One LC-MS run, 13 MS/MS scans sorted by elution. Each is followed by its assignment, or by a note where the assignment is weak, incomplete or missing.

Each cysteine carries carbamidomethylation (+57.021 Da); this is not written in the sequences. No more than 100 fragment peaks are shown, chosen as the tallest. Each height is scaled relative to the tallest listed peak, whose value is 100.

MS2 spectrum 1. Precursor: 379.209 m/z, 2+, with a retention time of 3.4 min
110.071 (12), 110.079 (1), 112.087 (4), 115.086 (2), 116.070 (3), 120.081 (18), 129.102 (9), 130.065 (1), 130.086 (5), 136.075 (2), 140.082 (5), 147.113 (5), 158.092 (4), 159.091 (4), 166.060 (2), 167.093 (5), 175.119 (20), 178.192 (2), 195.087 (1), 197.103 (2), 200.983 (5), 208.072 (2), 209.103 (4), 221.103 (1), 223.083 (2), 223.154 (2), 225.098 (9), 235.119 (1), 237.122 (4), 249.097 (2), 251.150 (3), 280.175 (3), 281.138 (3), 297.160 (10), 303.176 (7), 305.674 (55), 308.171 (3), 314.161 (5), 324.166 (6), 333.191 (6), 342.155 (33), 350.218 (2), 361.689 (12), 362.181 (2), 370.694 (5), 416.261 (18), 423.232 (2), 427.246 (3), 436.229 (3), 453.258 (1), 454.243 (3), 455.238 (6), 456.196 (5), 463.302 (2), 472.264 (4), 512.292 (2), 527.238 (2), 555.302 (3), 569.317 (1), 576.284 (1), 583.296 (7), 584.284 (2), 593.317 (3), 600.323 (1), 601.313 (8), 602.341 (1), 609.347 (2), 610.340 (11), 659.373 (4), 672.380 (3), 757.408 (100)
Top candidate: no confident match

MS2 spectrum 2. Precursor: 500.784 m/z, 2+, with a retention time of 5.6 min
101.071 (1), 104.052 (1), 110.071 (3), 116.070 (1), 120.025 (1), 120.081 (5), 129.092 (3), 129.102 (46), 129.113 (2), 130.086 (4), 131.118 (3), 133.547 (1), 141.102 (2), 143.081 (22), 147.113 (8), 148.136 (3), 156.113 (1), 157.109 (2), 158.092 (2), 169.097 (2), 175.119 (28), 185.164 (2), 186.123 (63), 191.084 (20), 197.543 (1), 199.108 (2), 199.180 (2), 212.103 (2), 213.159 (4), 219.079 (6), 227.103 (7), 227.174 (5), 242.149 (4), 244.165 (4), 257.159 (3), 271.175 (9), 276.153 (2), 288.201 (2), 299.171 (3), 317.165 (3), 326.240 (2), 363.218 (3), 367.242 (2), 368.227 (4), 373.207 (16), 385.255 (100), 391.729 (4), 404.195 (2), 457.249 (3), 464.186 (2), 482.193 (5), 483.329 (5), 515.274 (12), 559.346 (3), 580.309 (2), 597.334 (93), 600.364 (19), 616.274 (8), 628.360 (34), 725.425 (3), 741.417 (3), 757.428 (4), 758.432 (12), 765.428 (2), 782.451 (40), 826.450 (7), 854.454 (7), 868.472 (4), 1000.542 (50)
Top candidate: unidentified

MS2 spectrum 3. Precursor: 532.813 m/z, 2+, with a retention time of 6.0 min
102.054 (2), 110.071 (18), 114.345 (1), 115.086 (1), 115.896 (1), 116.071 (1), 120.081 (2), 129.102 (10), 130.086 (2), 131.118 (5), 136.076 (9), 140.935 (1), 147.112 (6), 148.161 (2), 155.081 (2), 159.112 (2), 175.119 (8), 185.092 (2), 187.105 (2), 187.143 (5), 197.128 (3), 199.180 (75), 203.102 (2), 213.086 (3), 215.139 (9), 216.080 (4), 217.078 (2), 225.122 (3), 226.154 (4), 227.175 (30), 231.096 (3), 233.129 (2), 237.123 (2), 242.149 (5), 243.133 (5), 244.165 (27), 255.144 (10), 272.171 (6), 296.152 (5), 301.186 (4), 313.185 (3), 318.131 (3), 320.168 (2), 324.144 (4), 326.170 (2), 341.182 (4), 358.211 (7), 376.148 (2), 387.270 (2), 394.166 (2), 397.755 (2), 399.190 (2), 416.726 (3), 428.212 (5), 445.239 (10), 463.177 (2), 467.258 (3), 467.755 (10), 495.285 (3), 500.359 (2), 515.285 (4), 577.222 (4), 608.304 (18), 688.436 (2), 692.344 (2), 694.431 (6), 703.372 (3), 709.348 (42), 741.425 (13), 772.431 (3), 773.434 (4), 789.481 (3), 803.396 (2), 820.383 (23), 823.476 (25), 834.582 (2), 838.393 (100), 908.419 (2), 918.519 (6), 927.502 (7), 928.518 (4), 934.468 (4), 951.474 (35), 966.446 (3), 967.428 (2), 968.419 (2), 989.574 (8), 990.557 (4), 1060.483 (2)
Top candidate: LQEGHLLVR
ID confidence: toss-up, 50%
What each peak is:
175.119  y1 +R
387.270  y3 +LV
500.359  y4 +L
694.431  y6 +GH
823.476  y7 +E
242.149  b2 +LQ
428.212  b4 +EG
467.755  y8-NH3²⁺
225.122  b2-NH3
773.434  b7-H2O
102.054  Imm-E
110.071  Imm-H

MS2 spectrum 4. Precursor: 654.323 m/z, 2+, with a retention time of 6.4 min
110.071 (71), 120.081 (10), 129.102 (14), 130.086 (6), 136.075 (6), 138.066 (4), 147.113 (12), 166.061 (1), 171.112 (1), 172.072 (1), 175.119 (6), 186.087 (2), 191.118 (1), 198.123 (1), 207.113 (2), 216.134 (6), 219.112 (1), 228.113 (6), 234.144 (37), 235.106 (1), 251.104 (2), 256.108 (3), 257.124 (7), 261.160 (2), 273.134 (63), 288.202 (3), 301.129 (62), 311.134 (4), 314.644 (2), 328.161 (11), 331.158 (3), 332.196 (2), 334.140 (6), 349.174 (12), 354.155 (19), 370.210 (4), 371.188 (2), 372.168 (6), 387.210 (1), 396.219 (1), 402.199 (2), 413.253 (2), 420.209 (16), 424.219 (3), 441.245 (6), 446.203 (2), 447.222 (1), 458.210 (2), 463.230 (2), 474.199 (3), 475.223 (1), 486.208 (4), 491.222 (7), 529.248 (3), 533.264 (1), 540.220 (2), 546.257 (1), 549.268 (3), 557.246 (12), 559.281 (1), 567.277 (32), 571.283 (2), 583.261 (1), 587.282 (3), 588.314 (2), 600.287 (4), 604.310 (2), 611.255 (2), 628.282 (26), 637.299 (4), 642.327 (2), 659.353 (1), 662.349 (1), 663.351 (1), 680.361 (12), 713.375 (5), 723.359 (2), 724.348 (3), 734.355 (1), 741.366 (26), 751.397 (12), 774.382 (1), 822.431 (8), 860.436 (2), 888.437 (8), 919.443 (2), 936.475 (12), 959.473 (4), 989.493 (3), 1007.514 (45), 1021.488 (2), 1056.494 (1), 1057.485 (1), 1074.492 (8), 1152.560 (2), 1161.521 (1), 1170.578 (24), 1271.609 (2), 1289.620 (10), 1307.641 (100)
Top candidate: none found

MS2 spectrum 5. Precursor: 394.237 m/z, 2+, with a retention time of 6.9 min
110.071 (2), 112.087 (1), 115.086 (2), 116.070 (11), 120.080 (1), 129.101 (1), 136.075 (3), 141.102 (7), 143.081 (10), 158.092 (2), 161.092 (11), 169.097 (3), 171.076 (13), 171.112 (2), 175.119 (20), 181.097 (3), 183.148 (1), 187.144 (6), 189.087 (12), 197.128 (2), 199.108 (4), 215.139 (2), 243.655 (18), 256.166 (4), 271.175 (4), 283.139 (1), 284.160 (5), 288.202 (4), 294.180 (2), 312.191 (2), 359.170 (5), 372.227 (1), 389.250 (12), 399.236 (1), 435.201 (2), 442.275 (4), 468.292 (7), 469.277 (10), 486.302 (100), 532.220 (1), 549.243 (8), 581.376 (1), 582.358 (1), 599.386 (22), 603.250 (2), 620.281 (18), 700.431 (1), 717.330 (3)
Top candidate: unknown

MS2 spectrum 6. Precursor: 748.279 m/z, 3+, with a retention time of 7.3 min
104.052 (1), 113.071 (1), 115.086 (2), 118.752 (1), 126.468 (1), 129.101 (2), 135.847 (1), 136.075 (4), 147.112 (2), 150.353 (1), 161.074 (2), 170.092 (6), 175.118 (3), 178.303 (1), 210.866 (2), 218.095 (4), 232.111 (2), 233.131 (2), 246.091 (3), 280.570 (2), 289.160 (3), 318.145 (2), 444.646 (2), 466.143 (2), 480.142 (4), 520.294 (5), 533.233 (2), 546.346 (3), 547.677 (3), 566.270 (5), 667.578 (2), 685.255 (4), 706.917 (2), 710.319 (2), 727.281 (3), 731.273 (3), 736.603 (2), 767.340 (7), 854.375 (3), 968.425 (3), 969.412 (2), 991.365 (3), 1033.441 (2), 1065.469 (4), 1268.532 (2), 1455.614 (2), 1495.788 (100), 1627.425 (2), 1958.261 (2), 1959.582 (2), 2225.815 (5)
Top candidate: unassigned

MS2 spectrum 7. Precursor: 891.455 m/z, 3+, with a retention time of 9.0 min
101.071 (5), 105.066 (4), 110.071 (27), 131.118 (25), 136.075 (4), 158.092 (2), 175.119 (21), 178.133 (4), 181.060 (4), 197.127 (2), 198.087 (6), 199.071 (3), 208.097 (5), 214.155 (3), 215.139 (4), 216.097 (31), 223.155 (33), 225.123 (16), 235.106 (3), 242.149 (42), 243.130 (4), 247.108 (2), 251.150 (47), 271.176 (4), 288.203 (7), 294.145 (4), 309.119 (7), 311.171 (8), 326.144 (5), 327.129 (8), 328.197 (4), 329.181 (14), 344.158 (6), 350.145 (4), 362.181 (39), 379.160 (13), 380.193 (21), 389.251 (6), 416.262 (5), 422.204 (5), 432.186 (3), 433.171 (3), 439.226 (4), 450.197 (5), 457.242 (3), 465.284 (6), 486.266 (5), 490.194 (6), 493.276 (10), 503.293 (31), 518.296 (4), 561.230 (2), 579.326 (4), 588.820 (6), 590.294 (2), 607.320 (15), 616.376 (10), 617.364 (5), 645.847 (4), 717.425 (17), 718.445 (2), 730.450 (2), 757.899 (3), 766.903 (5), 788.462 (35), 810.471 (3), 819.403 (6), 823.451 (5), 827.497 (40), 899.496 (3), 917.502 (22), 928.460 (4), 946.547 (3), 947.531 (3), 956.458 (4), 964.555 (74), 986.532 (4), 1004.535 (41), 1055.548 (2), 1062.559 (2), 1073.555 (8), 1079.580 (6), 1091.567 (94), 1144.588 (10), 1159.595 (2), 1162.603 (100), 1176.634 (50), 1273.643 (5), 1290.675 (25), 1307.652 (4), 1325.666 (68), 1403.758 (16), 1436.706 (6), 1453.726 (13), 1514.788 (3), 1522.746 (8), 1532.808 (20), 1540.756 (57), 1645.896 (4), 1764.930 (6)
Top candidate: not identified

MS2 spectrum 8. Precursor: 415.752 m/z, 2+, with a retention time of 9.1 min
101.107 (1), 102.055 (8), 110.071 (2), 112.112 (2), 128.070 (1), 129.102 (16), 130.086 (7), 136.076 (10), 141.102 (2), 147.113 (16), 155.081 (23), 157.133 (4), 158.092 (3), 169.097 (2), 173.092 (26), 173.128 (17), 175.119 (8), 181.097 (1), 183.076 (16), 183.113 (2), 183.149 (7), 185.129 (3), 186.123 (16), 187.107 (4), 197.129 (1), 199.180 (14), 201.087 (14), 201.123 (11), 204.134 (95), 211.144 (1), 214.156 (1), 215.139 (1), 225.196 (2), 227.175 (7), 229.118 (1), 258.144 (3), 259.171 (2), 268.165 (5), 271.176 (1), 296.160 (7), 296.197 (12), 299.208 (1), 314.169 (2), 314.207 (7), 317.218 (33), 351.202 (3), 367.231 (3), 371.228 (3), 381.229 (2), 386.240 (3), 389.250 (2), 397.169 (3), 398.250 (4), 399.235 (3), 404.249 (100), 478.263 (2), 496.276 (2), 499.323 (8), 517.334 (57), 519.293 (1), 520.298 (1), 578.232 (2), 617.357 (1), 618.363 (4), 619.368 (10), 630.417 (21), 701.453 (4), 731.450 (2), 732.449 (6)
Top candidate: EALLSIGK
ID confidence: near certain, 98%
What each peak is:
147.113  y1 +K
204.134  y2 +G
317.218  y3 +I
404.249  y4 +S
517.334  y5 +L
259.171  y5²⁺
630.417  y6 +L
701.453  y7 +A
201.087  b2 +EA
314.169  b3 +L
129.102  y1-H2O
130.086  y1-NH3
186.123  y2-H2O
187.107  y2-NH3
299.208  y3-H2O
386.240  y4-H2O
499.323  y5-H2O
183.076  b2-H2O
296.160  b3-H2O
496.276  b5-H2O
102.055  a1
173.092  a2
157.133  AL-CO internal
173.128  LS-CO internal
183.113  LS-H2O internal
185.129  AL internal
199.180  LL-CO internal
201.123  LS internal
227.175  LL internal
258.144  SIG internal
296.197  LLS-H2O internal
314.207  LLS internal
371.228  LSIG internal
101.107  Imm-K

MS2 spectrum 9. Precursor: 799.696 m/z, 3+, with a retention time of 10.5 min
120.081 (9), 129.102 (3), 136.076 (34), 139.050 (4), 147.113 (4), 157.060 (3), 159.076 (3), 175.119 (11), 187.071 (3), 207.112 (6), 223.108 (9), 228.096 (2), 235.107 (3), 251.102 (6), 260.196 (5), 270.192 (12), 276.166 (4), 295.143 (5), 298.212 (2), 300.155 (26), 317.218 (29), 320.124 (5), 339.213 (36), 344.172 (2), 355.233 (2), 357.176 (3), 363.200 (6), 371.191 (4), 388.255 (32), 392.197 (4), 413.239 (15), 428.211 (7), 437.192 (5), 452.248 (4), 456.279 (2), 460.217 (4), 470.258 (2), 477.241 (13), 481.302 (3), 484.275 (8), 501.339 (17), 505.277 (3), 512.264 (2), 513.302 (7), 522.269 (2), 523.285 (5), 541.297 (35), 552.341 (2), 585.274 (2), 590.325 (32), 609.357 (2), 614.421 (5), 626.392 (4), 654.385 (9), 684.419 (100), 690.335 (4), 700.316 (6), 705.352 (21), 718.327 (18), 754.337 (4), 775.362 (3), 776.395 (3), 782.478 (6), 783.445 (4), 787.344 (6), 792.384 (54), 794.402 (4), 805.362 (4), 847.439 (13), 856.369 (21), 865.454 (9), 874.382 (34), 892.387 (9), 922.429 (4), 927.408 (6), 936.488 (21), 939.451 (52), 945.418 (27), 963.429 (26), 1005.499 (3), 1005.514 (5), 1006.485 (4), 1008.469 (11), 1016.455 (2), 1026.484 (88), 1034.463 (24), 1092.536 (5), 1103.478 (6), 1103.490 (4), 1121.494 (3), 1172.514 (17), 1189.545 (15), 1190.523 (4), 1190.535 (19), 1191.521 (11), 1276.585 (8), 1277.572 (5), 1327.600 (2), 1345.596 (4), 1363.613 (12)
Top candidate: no reliable match

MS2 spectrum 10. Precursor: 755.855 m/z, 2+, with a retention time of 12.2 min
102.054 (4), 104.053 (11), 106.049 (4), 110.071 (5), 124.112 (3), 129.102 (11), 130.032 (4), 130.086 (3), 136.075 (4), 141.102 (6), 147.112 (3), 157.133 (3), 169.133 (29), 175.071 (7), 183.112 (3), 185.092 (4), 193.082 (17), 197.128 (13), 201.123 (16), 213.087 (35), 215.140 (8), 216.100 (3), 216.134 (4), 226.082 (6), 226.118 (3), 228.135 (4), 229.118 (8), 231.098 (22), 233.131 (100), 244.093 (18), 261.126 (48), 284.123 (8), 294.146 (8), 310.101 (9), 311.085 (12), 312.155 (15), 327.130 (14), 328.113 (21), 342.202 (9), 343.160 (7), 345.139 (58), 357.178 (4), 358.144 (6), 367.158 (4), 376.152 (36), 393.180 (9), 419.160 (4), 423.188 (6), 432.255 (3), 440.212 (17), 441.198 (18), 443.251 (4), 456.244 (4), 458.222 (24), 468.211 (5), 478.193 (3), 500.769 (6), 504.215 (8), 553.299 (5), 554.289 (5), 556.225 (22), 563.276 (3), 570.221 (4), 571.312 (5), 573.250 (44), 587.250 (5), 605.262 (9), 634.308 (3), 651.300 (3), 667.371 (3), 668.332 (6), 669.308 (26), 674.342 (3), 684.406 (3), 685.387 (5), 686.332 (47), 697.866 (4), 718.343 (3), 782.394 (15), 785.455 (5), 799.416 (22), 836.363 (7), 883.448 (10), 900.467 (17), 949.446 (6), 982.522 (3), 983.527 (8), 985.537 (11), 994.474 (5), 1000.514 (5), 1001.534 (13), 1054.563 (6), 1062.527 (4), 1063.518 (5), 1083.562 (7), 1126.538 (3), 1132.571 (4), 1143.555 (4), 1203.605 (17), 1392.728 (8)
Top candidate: unidentified

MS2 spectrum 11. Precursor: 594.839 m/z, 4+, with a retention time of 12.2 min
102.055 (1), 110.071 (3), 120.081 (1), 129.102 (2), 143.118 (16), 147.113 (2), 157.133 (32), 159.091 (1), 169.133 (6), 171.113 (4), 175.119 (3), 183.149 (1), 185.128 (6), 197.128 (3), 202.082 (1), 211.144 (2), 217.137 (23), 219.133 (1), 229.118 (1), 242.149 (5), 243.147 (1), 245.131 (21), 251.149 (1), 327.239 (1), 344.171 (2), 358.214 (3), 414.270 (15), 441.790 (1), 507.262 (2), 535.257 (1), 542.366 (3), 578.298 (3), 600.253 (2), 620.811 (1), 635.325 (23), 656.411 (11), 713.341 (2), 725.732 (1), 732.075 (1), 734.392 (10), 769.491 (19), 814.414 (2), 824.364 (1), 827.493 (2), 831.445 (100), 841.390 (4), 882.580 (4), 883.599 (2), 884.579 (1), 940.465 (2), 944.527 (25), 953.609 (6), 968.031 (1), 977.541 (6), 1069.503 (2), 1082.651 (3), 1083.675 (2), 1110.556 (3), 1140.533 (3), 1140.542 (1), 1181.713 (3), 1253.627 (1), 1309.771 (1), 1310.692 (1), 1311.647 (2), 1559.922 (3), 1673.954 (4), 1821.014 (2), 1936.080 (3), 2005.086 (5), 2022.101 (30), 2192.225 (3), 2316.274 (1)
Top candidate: no peptide assigned

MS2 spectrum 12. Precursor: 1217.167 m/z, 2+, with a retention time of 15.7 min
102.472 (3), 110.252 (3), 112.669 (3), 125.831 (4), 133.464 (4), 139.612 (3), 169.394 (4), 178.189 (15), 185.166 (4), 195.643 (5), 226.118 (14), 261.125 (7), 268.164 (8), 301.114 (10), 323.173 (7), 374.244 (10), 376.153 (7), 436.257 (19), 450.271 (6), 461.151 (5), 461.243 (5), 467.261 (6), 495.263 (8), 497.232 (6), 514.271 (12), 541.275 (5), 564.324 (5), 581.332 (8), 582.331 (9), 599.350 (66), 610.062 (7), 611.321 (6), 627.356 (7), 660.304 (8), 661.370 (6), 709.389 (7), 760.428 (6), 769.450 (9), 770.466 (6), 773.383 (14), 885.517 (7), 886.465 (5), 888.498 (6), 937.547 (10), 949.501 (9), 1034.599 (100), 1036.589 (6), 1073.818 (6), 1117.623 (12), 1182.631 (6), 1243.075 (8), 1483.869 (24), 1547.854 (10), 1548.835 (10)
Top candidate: LVGGADLM[Oxidation]LPGLVM[Oxidation]PPAGLPQVQK
ID confidence: very likely, 90%
What each peak is:
374.244  y3 +VQK
599.350  y5 +PQ
769.450  y7 +GL
937.547  y9 +PA
1034.599  y10 +P
1547.854  y15
773.383  b8
886.465  b9 +L
582.331  y5-NH3
1483.869  y15-CH4SO
495.263  b6-H2O
709.389  b8-CH4SO
185.166  a2
226.118  PQ internal
261.125  LM[Oxidation] internal
268.164  LPG internal
301.114  GGAD internal
323.173  PPAG internal
376.153  DLM[Oxidation] internal
436.257  PPAGL internal
514.271  PGLVM[Oxidation] internal
611.321  PGLVM[Oxidation]P internal

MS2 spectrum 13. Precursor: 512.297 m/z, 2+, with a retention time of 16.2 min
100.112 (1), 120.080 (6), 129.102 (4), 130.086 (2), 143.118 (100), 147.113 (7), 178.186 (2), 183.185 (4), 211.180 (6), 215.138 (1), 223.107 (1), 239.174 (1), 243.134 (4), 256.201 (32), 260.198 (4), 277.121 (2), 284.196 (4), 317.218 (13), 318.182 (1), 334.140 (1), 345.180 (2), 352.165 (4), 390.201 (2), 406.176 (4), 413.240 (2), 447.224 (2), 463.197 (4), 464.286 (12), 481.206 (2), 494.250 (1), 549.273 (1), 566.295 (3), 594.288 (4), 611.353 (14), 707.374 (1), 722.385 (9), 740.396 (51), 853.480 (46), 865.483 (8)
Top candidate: no peptide assigned

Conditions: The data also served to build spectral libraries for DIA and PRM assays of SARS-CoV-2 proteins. Cleaved with trypsin. Acquisition instrument: Orbitrap Fusion Lumos.